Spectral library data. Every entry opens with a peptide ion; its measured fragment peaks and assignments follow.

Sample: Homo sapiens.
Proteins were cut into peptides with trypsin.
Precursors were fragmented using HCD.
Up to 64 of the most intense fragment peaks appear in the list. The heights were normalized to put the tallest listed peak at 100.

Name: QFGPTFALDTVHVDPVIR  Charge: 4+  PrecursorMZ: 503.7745
(101.0718,5) a1
(102.0558,5)
(110.0723,25) immonium H
(120.0817,100) immonium F
(129.1031,10)
(133.0870,4)
(136.0763,11)
(147.1138,4)
(155.0822,4) internal GP
(157.1340,18) internal AL-CO
(171.1136,10)
(171.1495,3)
(173.0928,9)
(173.1293,23) internal TV-CO
(175.1201,23) y1
(183.1498,5)
(185.1292,3) internal AL
(185.1660,5)
(191.0663,3)
(201.0881,8)
(201.1250,16) internal TV
(209.1415,5) internal VH-CO
(217.0854,3)
(231.1135,4)
(233.1662,3)
(237.1356,4) internal VH
(238.1191,15)
(243.1327,4)
(271.1787,4) y2-NH3
(276.1346,3) b2
(288.2042,4) y2
(300.1565,4) internal ALD
(333.1553,3) b3
(333.1903,17)
(352.1638,12) internal HVD
(385.1903,4)
(418.2458,35) y7++
(446.2745,14)
(448.3103,11)
(453.2130,4) internal DTVH
(484.3267,77) y4
(495.2361,5)
(496.2256,5)
(513.2473,13) b5-H2O
(514.2424,4)
(518.3033,8) y9++
(531.2603,5) b5
(559.3601,21)
(567.3129,6)
(572.3875,4)
(575.8182,25) y10++
(599.3536,14) y5
(632.3566,12) y11++
(643.2963,4)
(658.4269,12)
(661.3080,4) b6-NH3
(667.8742,9) y12++
(698.4213,21) y6
(724.3596,4)
(742.3749,4)
(771.5102,12)
(835.4804,27) y7
(837.4629,4)
(895.6132,5)
Posterior probability: 99%